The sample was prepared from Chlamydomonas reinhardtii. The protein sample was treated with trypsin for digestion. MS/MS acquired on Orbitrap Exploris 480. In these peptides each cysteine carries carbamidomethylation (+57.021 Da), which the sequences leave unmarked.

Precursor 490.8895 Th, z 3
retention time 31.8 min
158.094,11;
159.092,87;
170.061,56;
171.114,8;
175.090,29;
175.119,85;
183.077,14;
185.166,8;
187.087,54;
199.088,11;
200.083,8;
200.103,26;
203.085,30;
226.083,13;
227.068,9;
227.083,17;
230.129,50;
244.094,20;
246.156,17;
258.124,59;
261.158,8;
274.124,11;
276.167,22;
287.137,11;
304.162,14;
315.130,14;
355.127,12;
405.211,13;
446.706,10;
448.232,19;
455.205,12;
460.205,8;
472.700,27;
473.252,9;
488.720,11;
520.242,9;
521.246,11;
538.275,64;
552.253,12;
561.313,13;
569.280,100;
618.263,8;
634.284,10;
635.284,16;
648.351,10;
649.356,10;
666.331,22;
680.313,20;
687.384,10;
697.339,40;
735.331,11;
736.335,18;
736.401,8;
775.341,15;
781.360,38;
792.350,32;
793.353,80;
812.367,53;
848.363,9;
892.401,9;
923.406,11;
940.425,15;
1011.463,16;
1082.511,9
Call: AWMAAQDQQHER
P(correct): 0.75
Observed mass: 1469.647 Da
Explained peaks:
- y1-NH3, 158.094
- Imm-W, 159.092
- int(MA-CO), 175.090
- y1, 175.119
- int(AQ), 200.103
- int(MA), 203.085
- a2, 230.129
- int(QD), 244.094
- b2, 258.124
- int(MAA), 274.124
- y2-NH3, 287.137
- y2, 304.162
- int(AQD), 315.130
- b4, 460.205
- y4-NH3, 552.253
- y4, 569.280
- y5-NH3, 680.313
- y5, 697.339
- y6, 812.367
- y7-NH3, 923.406
- y7, 940.425
- y8, 1011.463